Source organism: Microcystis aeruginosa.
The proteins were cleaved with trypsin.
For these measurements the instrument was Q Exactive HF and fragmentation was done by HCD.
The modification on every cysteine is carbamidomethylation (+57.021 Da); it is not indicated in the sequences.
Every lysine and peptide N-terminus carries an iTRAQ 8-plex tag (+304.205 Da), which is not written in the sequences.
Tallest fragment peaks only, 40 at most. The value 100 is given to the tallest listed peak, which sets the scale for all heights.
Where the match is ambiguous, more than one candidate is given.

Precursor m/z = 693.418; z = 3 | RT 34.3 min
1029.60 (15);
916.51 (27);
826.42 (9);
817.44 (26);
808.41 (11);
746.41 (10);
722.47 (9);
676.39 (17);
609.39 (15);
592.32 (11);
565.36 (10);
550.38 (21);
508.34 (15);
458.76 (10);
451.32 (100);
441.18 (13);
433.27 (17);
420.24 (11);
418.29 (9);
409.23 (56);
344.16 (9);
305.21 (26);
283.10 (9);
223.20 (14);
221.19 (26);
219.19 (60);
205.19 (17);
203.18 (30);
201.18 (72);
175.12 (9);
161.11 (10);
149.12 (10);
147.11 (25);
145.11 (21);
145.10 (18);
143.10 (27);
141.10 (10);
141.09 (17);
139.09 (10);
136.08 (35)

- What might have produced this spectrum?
  QAGANAVLIGESLVK
Probability correct: 0.99

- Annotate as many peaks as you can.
  451.32 -> y1 | 916.51 -> b7 | 305.21 -> tag ion | 817.44 -> b6 | 550.38 -> y2 | 433.27 -> b1 | 1029.60 -> b8 | 746.41 -> b5

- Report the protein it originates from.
  Indole-3-glycerol phosphate synthase (trpC, B0JTM2), residues 266 to 280.

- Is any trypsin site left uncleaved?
  It has none.